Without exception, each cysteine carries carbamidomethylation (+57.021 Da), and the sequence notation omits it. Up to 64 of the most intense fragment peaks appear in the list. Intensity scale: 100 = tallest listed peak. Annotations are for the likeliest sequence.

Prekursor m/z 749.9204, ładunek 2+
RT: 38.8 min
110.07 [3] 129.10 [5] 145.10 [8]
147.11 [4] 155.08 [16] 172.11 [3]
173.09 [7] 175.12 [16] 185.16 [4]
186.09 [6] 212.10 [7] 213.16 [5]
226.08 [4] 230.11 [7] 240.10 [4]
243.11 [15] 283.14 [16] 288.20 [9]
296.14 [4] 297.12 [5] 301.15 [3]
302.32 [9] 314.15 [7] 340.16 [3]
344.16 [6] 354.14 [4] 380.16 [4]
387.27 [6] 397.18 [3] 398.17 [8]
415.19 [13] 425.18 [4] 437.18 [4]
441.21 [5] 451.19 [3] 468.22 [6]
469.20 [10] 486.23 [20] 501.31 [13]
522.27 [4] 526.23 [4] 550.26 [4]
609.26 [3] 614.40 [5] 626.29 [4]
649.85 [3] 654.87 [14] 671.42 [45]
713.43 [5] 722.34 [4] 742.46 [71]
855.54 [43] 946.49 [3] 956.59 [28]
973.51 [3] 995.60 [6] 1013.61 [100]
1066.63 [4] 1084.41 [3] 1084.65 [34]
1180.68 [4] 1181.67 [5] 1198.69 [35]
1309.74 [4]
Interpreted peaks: {"y1 +R": 175.12, "y2 +L": 288.20, "y3 +V": 387.27, "y4 +N": 501.31, "y5 +L": 614.40, "y6 +G": 671.42, "y7 +A": 742.46, "y8 +I": 855.54, "y9 +T": 956.59, "y10 +G": 1013.61, "y11 +A": 1084.65, "y12 +N": 1198.69, "b2 +AT": 173.09, "b3 +Q": 301.15, "b4 +N": 415.19, "b5 +A": 486.23, "y10-H2O": 995.60, "y11-H2O": 1066.63, "y12-H2O": 1180.68, "y12-NH3": 1181.67, "y13-H2O++": 654.87, "b2-H2O": 155.08, "b3-H2O": 283.14, "b4-H2O": 397.18, "b4-NH3": 398.17, "b5-H2O": 468.22, "b5-NH3": 469.20, "b6-NH3": 526.23, "b7-H2O": 626.29, "a2": 145.10, "internal VL-CO": 185.16, "internal NA": 186.09, "internal TQ-H2O": 212.10, "internal VL": 213.16, "internal TQ": 230.11, "internal QN": 243.11, "internal QNA": 314.15, "internal TQN": 344.16}
Proposed peptide: ATQNAGTIAGLNVLR 0.99
Modifications: none; Molecular formula: C63H111N21O21; Theoretical neutral mass: 1497.8263 Da; Precursor error: -0.1 ppm; Backbone bonds with an ion: 13 of 14; Protein's organism: Giardia duodenalis; Observed mass: 1497.826 Da; Residues whose order the peaks leave open: A1-T2

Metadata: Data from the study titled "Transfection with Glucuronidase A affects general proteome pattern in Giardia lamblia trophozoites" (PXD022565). The sample under study is from Giardia duodenalis assemblage B. Enzyme used for proteolysis: trypsin. Recorded with HCD fragmentation (instrument: Q Exactive HF).